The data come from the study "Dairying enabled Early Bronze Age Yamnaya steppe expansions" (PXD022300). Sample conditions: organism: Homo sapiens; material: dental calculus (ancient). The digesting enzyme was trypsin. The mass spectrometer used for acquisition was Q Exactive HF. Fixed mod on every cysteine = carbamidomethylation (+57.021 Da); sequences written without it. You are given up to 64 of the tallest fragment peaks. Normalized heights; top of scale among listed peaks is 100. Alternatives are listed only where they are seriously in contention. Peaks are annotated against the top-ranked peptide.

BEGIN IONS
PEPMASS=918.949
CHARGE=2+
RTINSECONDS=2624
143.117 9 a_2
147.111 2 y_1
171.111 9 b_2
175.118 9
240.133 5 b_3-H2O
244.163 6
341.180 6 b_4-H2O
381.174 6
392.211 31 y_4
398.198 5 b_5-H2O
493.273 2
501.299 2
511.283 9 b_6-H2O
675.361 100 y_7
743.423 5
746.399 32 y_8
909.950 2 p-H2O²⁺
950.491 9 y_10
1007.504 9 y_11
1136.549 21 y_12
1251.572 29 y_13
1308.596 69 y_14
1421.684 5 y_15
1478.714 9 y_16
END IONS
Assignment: GLSTGLGDEGGFAPSVGSTK [very strong, 99%]
Modified residues: none
Chemical formula: C78H125N21O30
Calculated monoisotopic mass: 1835.8901 Da
Matched intensity: 93%